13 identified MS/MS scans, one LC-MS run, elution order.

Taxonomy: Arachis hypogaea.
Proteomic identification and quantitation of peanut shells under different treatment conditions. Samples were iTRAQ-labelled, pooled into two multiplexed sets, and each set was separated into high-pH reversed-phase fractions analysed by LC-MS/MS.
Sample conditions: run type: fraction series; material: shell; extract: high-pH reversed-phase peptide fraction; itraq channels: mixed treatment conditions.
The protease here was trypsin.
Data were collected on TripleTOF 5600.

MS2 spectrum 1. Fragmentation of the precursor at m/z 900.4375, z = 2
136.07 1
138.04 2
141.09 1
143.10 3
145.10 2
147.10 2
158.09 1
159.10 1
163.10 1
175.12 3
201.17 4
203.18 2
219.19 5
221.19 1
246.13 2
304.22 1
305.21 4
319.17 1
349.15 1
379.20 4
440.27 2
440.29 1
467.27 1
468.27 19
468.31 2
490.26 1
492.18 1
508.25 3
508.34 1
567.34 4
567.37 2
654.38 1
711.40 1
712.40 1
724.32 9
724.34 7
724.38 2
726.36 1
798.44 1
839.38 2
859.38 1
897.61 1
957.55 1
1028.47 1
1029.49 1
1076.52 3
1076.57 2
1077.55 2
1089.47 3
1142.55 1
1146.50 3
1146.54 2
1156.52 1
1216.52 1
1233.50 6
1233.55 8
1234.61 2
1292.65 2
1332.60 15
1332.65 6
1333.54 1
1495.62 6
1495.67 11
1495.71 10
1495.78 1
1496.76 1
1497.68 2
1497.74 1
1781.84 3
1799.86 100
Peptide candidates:
1. [iTRAQ8plex]-YVSGSYDSEEGFR	probable
Annotation:
  379.20 y3
  508.25 y4
  724.32 y6
  1233.50 y11
  567.34 b2
  654.38 b3
  711.40 b4
  798.44 b5
  1076.52 b7
  440.29 a1

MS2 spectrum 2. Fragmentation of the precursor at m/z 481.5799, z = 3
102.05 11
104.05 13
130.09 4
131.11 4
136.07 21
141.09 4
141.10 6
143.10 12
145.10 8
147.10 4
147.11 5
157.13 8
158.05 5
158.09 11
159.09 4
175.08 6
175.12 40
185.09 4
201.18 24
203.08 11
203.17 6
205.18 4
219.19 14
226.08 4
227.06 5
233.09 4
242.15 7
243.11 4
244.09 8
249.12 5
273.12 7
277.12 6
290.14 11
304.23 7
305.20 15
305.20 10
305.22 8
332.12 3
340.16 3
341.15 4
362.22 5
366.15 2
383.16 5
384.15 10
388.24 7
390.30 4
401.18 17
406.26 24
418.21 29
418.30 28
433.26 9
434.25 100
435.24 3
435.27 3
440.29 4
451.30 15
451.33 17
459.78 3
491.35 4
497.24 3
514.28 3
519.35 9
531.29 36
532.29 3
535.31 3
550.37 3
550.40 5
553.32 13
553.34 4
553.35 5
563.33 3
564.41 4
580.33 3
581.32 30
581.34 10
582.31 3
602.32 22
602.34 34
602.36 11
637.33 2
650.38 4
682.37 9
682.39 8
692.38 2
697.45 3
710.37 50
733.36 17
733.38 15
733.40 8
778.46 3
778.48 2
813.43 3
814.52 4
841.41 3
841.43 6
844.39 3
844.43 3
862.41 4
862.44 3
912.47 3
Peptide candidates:
1. [iTRAQ8plex]-EFEMALQDR	confident
Annotation:
  175.12 y1
  290.14 y2
  418.21 y3
  531.29 y4
  602.32 y5
  733.36 y6
  862.41 y7
  434.25 b1
  581.32 b2
  710.37 b3
  841.41 b4
  273.12 y2-NH3
  401.18 y3-NH3
  844.39 y7-H2O
  406.26 a1
  553.32 a2
  682.37 a3
  249.12 int. FE-CO
  277.12 int. FE

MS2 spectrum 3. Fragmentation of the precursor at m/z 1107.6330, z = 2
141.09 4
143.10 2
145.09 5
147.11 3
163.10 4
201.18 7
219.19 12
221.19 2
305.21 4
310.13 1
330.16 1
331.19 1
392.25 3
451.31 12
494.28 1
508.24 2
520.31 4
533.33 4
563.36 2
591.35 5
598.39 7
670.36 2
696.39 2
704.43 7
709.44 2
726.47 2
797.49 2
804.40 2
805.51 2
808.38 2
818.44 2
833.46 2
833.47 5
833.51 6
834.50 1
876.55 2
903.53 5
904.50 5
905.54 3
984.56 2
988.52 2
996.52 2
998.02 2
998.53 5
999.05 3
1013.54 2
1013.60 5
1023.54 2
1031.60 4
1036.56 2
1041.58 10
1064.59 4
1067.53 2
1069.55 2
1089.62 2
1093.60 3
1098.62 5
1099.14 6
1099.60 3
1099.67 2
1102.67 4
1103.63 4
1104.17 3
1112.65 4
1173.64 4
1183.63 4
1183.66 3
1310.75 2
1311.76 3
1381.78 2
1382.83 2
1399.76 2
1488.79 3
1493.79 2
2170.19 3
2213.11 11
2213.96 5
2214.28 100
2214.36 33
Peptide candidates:
1. [iTRAQ8plex]-SQALEAHAASFAQFK[iTRAQ8plex]	confident
Annotation:
  451.31 y1
  598.39 y2
  797.49 y4
  1031.60 y6
  1173.64 y8
  1310.75 y9
  1381.78 y10
  392.25 b1
  520.31 b2
  591.35 b3
  704.43 b4
  833.47 b5
  904.50 b6
  1041.58 b7
  1183.63 b9
  1488.79 b12
  1493.79 y11-NH3
  1023.54 b7-H2O
  1399.76 b11-H2O
  563.36 a3
  1098.62 precursor-H2O 2+

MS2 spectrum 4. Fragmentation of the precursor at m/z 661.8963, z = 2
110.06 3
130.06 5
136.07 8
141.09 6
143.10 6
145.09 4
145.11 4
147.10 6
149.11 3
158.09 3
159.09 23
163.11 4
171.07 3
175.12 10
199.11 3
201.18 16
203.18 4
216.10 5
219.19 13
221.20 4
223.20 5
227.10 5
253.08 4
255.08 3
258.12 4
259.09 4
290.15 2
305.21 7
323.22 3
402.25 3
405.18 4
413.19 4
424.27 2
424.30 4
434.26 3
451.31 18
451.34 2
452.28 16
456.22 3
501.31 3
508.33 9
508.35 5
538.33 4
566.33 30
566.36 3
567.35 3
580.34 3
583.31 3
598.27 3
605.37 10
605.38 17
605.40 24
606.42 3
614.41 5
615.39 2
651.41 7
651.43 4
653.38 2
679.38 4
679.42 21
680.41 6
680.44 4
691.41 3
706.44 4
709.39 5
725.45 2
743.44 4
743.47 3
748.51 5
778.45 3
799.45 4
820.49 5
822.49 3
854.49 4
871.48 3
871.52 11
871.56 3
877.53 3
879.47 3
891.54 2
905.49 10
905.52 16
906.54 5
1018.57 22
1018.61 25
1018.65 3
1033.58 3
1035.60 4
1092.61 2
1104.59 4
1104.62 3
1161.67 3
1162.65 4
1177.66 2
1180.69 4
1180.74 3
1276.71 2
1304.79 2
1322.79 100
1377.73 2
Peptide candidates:
1. [iTRAQ8plex]-FQEIVNIR	probable
Annotation:
  175.12 y1
  402.25 y3
  501.31 y4
  743.44 y6
  871.52 y7
  452.28 b1
  580.34 b2
  709.39 b3
  854.49 y7-NH3
  1018.57 b6-NH3
  653.38 precursor-NH3 2+
  305.21 whole tag

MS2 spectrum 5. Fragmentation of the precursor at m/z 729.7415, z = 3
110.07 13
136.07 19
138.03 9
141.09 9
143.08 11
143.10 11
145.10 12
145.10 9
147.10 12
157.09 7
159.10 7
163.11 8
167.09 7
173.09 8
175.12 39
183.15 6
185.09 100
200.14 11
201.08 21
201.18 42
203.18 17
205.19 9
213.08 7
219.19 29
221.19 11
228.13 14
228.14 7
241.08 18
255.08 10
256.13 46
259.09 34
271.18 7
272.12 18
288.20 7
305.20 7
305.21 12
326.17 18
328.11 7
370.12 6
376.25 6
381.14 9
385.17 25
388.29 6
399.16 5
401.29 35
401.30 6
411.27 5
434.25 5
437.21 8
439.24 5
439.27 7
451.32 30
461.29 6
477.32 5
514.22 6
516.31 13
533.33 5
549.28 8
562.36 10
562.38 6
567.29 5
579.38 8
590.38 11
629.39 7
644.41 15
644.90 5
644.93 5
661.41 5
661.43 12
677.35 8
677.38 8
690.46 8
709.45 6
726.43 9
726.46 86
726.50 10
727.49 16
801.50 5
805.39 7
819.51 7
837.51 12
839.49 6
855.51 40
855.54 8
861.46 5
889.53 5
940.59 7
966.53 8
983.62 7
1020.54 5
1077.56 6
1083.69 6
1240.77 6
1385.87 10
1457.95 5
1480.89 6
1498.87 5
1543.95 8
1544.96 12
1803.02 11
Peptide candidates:
1. [Acetyl]-AAAEEESAVK[iTRAQ8plex]EPLDLIR	confident
Annotation:
  401.29 y3
  516.31 y4
  629.39 y5
  726.46 y6
  855.51 y7
  644.41 y8 2+
  1544.96 y11
  1803.02 y13
  966.53 y14 2+
  256.13 b3
  385.17 b4
  514.22 b5
  271.18 y2-NH3
  228.14 a3
  326.17 int. PLD
  305.21 whole tag

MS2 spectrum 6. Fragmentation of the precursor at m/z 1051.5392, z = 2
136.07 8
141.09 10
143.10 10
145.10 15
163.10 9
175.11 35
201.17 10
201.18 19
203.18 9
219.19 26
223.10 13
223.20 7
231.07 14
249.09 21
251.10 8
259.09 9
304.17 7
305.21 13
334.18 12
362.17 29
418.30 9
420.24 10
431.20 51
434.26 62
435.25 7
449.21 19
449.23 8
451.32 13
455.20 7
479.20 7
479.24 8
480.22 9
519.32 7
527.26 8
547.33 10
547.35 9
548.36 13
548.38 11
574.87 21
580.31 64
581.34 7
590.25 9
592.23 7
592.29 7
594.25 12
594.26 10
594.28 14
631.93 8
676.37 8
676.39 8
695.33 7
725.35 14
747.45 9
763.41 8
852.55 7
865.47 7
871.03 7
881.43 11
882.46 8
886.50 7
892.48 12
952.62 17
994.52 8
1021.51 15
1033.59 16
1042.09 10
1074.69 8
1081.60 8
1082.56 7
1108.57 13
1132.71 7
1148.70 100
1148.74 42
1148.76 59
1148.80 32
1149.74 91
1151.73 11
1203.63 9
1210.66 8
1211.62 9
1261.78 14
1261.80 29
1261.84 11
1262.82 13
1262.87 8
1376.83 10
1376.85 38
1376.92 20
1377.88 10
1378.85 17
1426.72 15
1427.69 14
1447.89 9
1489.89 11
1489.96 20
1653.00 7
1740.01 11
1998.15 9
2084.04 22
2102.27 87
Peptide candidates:
1. [iTRAQ8plex]-ELESEESLWDLYER	probable
Annotation:
  304.17 y2
  580.31 y4
  695.33 y5
  881.43 y6
  994.52 y7
  434.26 b1
  547.33 b2
  676.39 b3
  763.41 b4
  892.48 b5
  1021.51 b6
  449.21 y3-H2O
  1203.63 b8-H2O

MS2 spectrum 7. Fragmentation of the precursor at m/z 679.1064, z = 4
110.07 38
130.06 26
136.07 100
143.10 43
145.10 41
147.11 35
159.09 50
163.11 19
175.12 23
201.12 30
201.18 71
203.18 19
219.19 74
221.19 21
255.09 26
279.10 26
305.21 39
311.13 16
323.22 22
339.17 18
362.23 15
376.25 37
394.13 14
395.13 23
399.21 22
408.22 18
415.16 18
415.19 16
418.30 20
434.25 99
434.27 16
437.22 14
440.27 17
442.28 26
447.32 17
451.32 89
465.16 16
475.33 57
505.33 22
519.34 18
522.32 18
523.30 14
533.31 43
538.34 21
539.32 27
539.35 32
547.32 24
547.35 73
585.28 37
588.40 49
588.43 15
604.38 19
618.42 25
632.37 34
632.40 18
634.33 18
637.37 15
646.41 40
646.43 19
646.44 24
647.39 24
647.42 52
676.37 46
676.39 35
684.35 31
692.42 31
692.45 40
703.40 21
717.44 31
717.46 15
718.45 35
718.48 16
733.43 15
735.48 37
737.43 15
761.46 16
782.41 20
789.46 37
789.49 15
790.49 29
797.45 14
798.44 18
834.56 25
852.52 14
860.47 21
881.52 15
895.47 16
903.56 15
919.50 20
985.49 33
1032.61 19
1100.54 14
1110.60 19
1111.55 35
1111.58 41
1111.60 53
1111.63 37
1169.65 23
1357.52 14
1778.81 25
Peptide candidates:
1. [iTRAQ8plex]-GILFVTPGMETYDGMIVGEHSR	probable
Annotation:
  175.12 y1
  399.21 y3
  585.28 y5
  684.35 y6
  985.49 y9
  1778.81 y16
  362.23 b1
  475.33 b2
  588.40 b3
  735.48 b4
  717.46 b4-H2O
  447.32 a2
  305.21 whole tag

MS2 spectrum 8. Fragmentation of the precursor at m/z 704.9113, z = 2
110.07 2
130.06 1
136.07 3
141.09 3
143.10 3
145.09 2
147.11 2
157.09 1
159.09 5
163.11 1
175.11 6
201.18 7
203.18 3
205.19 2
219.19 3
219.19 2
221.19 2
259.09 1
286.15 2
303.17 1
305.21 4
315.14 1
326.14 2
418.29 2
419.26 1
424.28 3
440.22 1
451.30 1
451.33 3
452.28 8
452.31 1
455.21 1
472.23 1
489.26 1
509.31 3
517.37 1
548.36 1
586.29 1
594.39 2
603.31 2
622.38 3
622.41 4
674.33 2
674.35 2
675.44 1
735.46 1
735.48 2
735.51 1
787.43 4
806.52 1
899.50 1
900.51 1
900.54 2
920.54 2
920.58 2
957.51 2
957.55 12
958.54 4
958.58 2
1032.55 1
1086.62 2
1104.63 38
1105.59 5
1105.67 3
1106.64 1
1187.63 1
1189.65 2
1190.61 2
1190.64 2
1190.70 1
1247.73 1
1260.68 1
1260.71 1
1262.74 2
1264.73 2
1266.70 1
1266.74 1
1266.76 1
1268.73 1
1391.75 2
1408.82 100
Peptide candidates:
1. [iTRAQ8plex]-FGLLANWQR	probable
Annotation:
  303.17 y2
  489.26 y3
  603.31 y4
  674.33 y5
  787.43 y6
  900.51 y7
  957.51 y8
  452.28 b1
  509.31 b2
  622.38 b3
  735.48 b4
  806.52 b5
  920.54 b6
  1106.64 b7
  286.15 y2-NH3
  472.23 y3-NH3
  424.28 a1
  594.39 a3
  1408.82 precursor

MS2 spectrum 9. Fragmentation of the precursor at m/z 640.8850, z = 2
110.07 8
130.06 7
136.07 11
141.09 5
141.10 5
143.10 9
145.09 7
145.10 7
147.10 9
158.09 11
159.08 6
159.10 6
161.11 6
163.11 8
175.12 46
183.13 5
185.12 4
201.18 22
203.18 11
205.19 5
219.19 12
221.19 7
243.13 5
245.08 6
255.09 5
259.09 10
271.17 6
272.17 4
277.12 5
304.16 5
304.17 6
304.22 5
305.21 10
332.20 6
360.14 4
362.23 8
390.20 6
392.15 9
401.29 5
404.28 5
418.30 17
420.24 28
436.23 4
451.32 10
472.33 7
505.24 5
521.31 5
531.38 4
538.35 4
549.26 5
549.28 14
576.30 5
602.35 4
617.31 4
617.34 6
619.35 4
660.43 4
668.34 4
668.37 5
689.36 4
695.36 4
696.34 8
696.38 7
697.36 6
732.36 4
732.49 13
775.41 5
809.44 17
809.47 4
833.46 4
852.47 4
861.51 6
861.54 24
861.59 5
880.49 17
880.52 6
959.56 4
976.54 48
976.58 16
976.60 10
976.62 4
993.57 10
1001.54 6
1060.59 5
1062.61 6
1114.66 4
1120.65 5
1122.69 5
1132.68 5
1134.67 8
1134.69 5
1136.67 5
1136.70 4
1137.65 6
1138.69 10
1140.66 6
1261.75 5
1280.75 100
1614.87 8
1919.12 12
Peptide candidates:
1. [iTRAQ8plex]-DEFLALLR	probable
Annotation:
  401.29 y3
  472.33 y4
  732.49 y6
  861.51 y7
  420.24 b1
  549.28 b2
  696.34 b3
  809.44 b4
  880.49 b5
  993.57 b6
  271.17 y2-NH3
  668.34 a3
  1280.75 precursor

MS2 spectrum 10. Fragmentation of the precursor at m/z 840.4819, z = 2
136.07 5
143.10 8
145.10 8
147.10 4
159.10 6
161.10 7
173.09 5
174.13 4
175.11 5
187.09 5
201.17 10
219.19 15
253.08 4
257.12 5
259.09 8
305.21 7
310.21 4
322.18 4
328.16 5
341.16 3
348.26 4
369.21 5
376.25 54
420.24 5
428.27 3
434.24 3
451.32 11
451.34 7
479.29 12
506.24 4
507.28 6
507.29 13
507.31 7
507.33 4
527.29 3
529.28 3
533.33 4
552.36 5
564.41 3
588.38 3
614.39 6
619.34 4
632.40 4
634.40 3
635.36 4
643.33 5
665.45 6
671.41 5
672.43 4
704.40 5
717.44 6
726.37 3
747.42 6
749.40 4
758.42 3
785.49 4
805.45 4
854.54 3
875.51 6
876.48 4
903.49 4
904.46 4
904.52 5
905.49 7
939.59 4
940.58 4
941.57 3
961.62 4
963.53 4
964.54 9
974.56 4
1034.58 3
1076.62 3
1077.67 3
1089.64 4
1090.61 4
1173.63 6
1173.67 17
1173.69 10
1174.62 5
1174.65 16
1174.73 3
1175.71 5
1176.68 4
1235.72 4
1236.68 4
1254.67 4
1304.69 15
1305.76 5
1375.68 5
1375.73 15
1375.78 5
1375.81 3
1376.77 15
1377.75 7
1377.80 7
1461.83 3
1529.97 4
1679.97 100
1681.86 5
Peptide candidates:
1. [iTRAQ8plex]-AMPLPVLMNSFR	probable
Annotation:
  322.18 y2
  1173.63 y10
  1304.69 y11
  376.25 b1
  507.29 b2
  717.44 b4
  506.24 y4-NH3
  1254.67 b9-NH3
  348.26 a1
  479.29 a2

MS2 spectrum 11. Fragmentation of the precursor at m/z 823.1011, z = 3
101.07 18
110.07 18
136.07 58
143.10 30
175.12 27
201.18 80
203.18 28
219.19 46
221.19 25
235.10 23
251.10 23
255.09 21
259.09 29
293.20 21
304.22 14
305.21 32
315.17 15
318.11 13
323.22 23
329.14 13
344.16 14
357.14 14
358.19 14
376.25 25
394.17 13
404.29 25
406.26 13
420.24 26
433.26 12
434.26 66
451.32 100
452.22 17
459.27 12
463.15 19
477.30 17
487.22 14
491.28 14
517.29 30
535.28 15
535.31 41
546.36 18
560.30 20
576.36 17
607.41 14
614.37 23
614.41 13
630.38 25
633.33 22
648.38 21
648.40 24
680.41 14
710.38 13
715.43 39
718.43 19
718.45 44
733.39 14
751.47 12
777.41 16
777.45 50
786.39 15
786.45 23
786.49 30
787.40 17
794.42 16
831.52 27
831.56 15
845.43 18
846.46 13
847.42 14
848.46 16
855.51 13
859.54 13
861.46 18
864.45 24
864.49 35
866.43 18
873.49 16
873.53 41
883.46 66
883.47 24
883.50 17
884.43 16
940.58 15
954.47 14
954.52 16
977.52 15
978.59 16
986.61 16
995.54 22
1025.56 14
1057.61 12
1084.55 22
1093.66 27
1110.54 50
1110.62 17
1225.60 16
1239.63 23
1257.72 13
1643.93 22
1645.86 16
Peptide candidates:
1. [iTRAQ8plex]-ATLQLFDFDSAAPPEQAWR	probable
2. [iTRAQ8plex]-ETIESMDEQNLSATYK[iTRAQ8plex]	unlikely
Annotation (top candidate):
  175.12 y1
  560.30 y4
  786.39 y6
  883.46 y7
  954.47 y8
  376.25 b1
  477.30 b2
  718.43 b4
  831.52 b5
  978.59 b6
  866.43 y7-NH3

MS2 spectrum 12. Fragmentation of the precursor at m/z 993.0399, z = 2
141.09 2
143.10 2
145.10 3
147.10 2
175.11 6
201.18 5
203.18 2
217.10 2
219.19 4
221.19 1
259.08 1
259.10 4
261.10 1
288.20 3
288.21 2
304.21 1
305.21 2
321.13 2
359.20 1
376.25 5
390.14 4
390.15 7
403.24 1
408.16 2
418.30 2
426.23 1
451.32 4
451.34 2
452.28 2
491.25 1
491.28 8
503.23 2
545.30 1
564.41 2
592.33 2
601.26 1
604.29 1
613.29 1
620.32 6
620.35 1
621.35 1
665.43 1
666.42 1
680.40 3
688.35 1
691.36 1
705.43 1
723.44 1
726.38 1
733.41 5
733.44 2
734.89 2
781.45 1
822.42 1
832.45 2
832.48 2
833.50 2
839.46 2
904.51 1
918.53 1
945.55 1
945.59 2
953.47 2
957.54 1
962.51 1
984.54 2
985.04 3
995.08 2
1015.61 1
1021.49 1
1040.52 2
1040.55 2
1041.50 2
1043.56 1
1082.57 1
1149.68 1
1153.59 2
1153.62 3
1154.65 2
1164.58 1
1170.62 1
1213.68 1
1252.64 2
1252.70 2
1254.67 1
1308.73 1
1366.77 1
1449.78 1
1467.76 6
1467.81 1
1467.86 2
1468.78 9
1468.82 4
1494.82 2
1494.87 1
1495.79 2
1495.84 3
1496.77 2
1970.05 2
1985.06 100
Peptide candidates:
1. [iTRAQ8plex]-ADEIVLSNMSAFLDR	probable
Annotation:
  403.24 y3
  621.35 y5
  953.47 y8
  1153.59 y10
  1252.64 y11
  376.25 b1
  491.28 b2
  620.32 b3
  733.41 b4
  832.48 b5
  945.55 b6
  691.36 y6-NH3
  592.33 a3
  1985.06 precursor

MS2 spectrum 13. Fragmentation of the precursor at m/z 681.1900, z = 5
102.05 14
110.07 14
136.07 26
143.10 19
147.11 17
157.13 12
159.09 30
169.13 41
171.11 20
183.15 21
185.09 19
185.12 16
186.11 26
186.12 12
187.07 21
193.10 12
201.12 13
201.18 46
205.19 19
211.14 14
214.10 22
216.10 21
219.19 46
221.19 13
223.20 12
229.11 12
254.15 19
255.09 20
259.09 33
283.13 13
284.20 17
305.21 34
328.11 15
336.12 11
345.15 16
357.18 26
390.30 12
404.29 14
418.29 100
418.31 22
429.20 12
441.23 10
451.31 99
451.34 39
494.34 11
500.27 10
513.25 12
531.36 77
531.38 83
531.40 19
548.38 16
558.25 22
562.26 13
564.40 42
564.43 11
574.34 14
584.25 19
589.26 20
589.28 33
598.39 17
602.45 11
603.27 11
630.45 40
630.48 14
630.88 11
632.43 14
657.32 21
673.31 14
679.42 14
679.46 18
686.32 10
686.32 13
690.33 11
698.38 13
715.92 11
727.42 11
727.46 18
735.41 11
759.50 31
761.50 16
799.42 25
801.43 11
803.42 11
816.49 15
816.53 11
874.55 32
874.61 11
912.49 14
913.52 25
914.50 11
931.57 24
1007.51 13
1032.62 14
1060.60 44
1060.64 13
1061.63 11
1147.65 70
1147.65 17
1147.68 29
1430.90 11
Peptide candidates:
1. [iTRAQ8plex]-LLVEDGEPVGYGDPLIAVLPSFHDIK[iTRAQ8plex]	probable
Annotation:
  451.31 y1
  564.40 y2
  679.42 y3
  816.49 y4
  1147.65 y7
  715.92 y10 2+
  418.29 b1
  531.38 b2
  630.45 b3
  759.50 b4
  1060.60 b7
  913.52 b6-H2O
  390.30 a1
  602.45 a3
  254.15 int. PVG
  336.12 int. YGD
  584.25 int. PSFHD
  589.26 int. PVGYGD
  305.21 whole tag